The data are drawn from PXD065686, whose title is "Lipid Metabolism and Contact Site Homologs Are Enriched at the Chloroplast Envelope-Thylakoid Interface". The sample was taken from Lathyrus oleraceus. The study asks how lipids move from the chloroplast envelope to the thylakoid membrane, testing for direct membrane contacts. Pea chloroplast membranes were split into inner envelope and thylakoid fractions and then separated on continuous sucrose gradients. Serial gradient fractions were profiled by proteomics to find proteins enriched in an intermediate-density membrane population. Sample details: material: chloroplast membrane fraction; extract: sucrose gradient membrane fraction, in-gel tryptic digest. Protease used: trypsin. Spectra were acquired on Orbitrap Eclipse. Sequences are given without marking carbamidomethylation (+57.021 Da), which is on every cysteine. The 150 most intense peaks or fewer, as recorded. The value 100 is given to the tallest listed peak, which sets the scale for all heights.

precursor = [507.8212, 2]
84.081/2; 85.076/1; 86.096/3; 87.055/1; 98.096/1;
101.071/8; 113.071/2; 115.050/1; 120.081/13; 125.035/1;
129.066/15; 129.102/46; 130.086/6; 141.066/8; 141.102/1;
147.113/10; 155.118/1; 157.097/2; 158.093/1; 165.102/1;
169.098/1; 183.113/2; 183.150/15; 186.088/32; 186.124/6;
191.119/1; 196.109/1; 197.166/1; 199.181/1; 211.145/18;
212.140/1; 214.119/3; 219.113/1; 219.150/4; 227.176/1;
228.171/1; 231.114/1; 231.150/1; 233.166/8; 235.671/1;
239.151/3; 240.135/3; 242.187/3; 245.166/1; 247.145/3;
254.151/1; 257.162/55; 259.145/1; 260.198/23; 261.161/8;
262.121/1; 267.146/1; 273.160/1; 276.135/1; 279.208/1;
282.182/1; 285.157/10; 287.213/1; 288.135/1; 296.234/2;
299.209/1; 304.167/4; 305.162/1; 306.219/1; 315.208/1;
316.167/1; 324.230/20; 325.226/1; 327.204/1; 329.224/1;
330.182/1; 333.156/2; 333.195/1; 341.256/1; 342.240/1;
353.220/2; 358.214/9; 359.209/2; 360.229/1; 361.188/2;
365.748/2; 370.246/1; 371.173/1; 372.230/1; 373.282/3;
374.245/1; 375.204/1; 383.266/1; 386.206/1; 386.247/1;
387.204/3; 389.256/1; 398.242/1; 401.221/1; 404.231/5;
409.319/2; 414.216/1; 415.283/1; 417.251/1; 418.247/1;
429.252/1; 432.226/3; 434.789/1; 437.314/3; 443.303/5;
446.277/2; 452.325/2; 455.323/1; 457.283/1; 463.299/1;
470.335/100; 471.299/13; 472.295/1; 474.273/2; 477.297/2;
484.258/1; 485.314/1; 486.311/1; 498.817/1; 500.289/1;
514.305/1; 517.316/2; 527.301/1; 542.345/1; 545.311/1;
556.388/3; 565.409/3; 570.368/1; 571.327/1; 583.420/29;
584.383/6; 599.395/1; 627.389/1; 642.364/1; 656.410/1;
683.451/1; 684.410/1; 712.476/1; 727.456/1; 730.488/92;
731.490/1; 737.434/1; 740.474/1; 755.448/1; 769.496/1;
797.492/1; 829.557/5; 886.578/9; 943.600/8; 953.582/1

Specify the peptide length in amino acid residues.
A total of 10 residues.

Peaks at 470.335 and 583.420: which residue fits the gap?
The spacing comes out at 113.085. That corresponds to leucine or isoleucine (L/I), residue mass 113.084.

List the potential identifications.
- AGGVFLPIIK (secure)

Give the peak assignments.
147.113 y1+, 260.198 y2+, 373.282 y3+, 470.335 y4+, 583.420 y5+, 730.488 y6+, 365.748 y6++, 829.557 y7+, 415.283 y7++, 886.578 y8+, 943.600 y9+, 129.066 b2+, 186.088 b3+, 285.157 b4+, 432.226 b5+, 545.311 b6+, 642.364 b7+, 755.448 b8+, 129.102 y1-H2O+, 130.086 y1-NH3+, 242.187 y2-H2O+, 452.325 y4-H2O+, 267.146 b4-H2O+, 414.216 b5-H2O+, 527.301 b6-H2O+, 737.434 b8-H2O+, 101.071 a2+, 158.093 a3+, 257.162 a4+, 404.231 a5+, 517.316 a6+, 727.456 a8+, 498.817 precursor-H2O++, 87.055 internal-GG-CO, 115.050 internal-GG, 157.097 internal-GV, 183.150 internal-LP-CO, 199.181 internal-II-CO, 211.145 internal-LP, 214.119 internal-GGV, 219.150 internal-VF-CO, 227.176 internal-II, 233.166 internal-FL-CO, 247.145 internal-VF, 261.161 internal-FL, 304.167 internal-GVF, 324.230 internal-LPI, 358.214 internal-FLP, 360.229 internal-VFL, 361.188 internal-GGVF, 417.251 internal-GVFL, 437.314 internal-LPII, 457.283 internal-VFLP, 471.299 internal-FLPI, 84.081 Imm-K-NH3, 86.096 Imm-L/I, 120.081 Imm-F, 731.490 y6+ M+1